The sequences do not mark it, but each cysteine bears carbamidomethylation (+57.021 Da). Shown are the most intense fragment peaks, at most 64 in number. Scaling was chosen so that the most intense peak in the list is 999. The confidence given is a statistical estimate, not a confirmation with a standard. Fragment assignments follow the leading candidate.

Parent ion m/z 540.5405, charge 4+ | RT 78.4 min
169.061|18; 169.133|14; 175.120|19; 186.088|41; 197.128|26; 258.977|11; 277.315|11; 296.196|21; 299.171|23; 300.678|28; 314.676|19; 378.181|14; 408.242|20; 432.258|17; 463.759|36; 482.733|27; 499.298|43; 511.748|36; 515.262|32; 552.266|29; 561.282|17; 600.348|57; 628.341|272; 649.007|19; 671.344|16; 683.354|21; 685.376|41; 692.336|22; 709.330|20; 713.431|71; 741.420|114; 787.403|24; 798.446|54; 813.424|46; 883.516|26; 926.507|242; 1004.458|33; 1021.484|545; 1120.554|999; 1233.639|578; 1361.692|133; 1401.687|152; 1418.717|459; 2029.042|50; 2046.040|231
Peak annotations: 175.12 -> y1, 432.26 -> y4, 482.73 -> y8 2+, 1021.48 -> y9, 1120.55 -> y10, 1233.64 -> y11, 1361.69 -> y12, 1418.72 -> y13, 649.01 -> y17 3+, 2046.04 -> y18, 499.30 -> b4, 628.34 -> b5, 314.68 -> b5 2+, 741.42 -> b6, 798.45 -> b7, 926.51 -> b8, 463.76 -> b8 2+, 787.40 -> y7-NH3, 1004.46 -> y9-NH3, 552.27 -> y10-NH3 2+, 1401.69 -> y13-NH3, 2029.04 -> y18-NH3, 197.13 -> b2-H2O, 600.35 -> a5, 713.43 -> a6, 186.09 -> GQ internal, 299.17 -> IGQ internal
Top candidate: ITRQEIGQIVGCSRETVGR
Confidence in the match: very high, 99%
Other candidates: none
Elemental formula: C88H155N31O30S
Share of listed intensity explained: 91%
Bonds covered: 12 of 18
Measured neutral mass: 2158.133 Da
Order not shown by the fragments: R3-Q4, C12-E15, T16-G18

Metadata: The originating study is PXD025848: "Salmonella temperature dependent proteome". Origin (species): Salmonella enterica subsp. enterica serovar Typhimurium str. 14028S. Sample conditions: strain: 14028s (NCTC 12023); genotype: wild type; material: whole cell lysate; treatment: growth temperature 20 °C; medium: LB medium. Enzyme: trypsin. Instrument used: Q Exactive.